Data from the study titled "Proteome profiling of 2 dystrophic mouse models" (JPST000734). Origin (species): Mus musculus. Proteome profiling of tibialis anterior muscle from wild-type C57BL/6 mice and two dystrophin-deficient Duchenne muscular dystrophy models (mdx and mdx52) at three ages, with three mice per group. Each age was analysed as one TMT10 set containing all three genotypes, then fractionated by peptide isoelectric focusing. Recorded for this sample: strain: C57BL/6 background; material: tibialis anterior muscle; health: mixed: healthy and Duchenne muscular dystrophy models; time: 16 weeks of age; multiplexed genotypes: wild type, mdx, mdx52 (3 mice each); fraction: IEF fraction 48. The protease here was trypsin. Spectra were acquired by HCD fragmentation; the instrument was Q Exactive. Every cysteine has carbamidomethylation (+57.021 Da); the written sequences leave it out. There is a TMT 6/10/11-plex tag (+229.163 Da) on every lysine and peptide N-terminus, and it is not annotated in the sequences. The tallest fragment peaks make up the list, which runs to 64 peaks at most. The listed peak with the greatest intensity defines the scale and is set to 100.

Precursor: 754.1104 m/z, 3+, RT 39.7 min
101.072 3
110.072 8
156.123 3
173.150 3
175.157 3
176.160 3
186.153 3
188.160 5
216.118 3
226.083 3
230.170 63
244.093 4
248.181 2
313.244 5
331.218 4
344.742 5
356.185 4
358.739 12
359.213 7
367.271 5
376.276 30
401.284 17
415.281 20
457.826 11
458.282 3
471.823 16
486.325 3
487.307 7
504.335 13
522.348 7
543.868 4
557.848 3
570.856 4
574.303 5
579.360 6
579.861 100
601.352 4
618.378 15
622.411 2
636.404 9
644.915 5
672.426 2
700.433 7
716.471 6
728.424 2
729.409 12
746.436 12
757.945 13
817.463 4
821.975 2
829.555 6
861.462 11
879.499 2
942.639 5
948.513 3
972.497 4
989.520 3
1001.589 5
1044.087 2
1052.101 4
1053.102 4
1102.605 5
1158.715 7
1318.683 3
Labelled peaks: {"376.276": "y1", "504.335": "y2", "618.378": "y3", "746.436": "y4", "861.462": "y5", "989.520": "y6", "1102.605": "y7", "1318.683": "y9", "359.213": "b1", "716.471": "b2", "358.739": "b2^2+", "829.555": "b3", "415.281": "b3^2+", "942.639": "b4", "471.823": "b4^2+", "522.348": "b5^2+", "1158.715": "b6", "579.861": "b6^2+", "636.404": "b7^2+", "700.433": "b8^2+", "757.945": "b9^2+", "821.975": "b10^2+", "486.325": "y2-H2O", "487.307": "y2-NH3", "601.352": "y3-NH3", "728.424": "y4-H2O", "729.409": "y4-NH3", "972.497": "y6-NH3", "570.856": "b6-H2O^2+", "331.218": "a1", "244.093": "QD internal", "101.072": "imm(Q)", "230.170": "tag ion"}
Proposed peptide: EKLITDLQDQNQK (almost certain)
Elemental formula: C90[13C]12H173N22[15N]3O31
Calculated monoisotopic mass: 2259.3043 Da
Precursor error: +2.2 ppm
Explained intensity: 75%
Bonds covered: 12 of 12
Protein match: Kinesin-1 heavy chain (Kif5b, Q61768)
Location: 727-739
Residues whose order the peaks leave open: none